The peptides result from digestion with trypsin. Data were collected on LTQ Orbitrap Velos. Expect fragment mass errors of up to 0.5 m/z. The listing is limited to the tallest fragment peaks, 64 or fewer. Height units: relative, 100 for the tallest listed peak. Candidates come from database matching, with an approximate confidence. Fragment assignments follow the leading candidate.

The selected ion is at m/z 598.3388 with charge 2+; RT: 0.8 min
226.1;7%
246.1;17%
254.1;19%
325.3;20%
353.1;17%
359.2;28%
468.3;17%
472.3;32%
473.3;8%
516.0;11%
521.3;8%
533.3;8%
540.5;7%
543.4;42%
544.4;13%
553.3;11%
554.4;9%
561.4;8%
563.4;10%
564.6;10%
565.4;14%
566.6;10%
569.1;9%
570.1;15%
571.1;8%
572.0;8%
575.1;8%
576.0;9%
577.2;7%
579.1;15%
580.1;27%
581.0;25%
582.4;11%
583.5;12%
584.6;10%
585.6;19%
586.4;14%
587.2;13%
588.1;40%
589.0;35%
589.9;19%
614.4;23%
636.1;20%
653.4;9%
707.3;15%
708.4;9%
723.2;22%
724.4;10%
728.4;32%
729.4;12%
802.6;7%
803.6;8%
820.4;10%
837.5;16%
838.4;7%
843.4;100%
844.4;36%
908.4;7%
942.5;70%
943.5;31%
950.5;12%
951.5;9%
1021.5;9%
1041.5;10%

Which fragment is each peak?
246.1 is y(2), 359.2 is y(3), 472.3 is y(4), 543.4 is y(5), 614.4 is y(6), 728.4 is y(7), 843.4 is y(8), 942.5 is y(9), 1041.5 is y(10), 521.3 is y(10)(2+), 254.1 is b(3), 353.1 is b(4), 468.3 is b(5), 582.4 is b(6), 653.4 is b(7), 837.5 is b(9), 950.5 is b(10), 1021.5 is b(11), 707.3 is b(8)-NH3, 820.4 is b(9)-NH3, 226.1 is a(3), 325.3 is a(4), 473.3 is y(4) M+1, 544.4 is y(5) M+1, 729.4 is y(7) M+1, 838.4 is b(9) M+1, 844.4 is y(8) M+1, 943.5 is y(9) M+1, 951.5 is b(10) M+1

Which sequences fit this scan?
GPVVDNAALLAR - 0.99

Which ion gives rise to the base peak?
Assignment for m/z 843.4: y(8), i.e. the last 8 residues (DNAALLAR), charge 1+.

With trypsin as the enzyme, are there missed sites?
None present.

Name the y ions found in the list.
y2, y3, y4, y5, y6, y7, y8, y9 and y10.